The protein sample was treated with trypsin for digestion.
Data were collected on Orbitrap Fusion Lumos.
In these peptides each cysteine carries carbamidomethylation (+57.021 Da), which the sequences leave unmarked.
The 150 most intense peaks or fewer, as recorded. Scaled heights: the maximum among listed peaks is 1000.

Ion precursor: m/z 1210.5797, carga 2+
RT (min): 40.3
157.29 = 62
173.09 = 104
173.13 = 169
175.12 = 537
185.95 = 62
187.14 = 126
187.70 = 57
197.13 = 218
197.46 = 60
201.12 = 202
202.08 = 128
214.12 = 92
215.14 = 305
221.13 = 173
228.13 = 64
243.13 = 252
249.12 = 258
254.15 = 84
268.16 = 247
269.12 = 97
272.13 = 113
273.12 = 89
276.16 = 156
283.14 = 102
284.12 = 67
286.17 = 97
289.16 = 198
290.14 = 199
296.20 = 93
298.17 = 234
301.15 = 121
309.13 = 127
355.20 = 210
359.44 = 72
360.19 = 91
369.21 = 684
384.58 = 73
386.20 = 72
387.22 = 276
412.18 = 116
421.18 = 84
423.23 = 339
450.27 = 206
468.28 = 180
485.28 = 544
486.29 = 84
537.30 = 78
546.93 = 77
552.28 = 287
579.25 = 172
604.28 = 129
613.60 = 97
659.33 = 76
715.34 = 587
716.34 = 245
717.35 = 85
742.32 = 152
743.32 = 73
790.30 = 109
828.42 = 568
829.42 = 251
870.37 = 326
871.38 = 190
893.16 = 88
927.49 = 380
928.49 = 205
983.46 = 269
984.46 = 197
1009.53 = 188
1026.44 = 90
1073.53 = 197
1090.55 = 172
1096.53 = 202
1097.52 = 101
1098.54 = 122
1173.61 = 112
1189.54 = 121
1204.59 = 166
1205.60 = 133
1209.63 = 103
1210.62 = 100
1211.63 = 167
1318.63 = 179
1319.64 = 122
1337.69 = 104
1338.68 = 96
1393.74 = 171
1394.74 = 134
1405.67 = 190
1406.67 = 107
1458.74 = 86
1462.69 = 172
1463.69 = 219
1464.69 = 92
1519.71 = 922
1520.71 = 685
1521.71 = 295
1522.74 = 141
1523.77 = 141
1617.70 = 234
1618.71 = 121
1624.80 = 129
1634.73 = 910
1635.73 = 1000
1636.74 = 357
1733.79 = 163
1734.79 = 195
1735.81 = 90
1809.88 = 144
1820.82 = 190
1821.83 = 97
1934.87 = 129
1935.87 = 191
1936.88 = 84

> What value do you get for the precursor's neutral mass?
2419.145 Da, found by subtracting 1.00728 from the m/z and multiplying the difference by 2.

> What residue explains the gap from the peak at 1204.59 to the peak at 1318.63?
The residue mass of asparagine (N) is 114.04, which matches the gap of 114.04.

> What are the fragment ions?
173.09 is b2; 173.13 is internal TV-CO; 175.12 is y1; 187.14 is internal TI-CO; 197.13 is internal TI-H2O; 201.12 is internal TV; 202.08 is internal NS; 214.12 is internal VN; 215.14 is internal TI; 221.13 is internal FT-CO; 249.12 is internal FT; 268.16 is b3-H2O; 276.16 is y2; 283.14 is internal VNS-H2O; 286.17 is b3; 301.15 is internal VNS; 369.21 is b4-H2O; 387.22 is b4; 423.23 is y3; 468.28 is b5-H2O; 552.28 is y4; 715.34 is y5; 716.34 is y5 13C; 717.35 is y5 13C2; 828.42 is y6; 829.42 is y6 13C; 927.49 is y7; 928.49 is y7 13C; 1090.55 is y8; 1204.59 is y9; 1205.60 is y9 13C; 1318.63 is y10; 1319.64 is y10 13C; 1405.67 is y11; 1406.67 is y11 13C; 1462.69 is y12; 1463.69 is y12 13C; 1464.69 is y12 13C2; 1519.71 is y13; 1520.71 is y13 13C; 1521.71 is y13 13C2; 1617.70 is y14-NH3; 1618.71 is y14-NH3 13C; 1634.73 is y14; 1635.73 is y14 13C; 1636.74 is y14 13C2; 1733.79 is y15; 1734.79 is y15 13C; 1735.81 is y15 13C2; 1820.82 is y16; 1821.83 is y16 13C; 1934.87 is y17; 1935.87 is y17 13C; 1936.88 is y17 13C2

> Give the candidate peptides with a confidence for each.
ATITVNSVN[Deamidated]GGSNNYVIYEFTR
Confidence: secure, 99%

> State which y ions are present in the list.
y1, y2, y3, y4, y5, y6, y7, y8, y9, y10, y11, y12, y13, y14, y15, y16 and y17.

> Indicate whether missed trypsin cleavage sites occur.
None.

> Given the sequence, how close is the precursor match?
Calculation gives m/z 1210.5901, hence an error of -8.6 ppm.